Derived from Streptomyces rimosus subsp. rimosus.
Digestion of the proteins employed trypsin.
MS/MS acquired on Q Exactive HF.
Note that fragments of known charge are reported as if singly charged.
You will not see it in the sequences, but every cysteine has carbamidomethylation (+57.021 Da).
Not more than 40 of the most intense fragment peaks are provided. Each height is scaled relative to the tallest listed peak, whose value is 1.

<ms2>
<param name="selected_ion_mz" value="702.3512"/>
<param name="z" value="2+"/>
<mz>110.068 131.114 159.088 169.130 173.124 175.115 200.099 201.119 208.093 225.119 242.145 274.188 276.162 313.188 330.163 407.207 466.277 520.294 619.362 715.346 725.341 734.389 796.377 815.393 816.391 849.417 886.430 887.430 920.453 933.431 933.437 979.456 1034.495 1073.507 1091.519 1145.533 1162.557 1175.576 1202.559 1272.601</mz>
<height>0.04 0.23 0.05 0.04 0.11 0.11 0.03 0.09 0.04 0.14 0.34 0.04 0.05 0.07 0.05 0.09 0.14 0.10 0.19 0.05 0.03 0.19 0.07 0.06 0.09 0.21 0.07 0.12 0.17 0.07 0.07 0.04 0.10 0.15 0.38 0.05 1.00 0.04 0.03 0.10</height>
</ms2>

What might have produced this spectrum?
LQAGNADDVLMTR
Match confidence: near certain, 99%

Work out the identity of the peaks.
b3 313.188, y3 407.207, y4 520.294, y5 619.362, y6 734.389, y7 849.417, y8 920.453, y9 1034.495, y10-H2O 1073.507, y10 1091.519, y11-NH3 1145.533, y11 1162.557, y12-H2O 1272.601

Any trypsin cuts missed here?
The peptide contains none.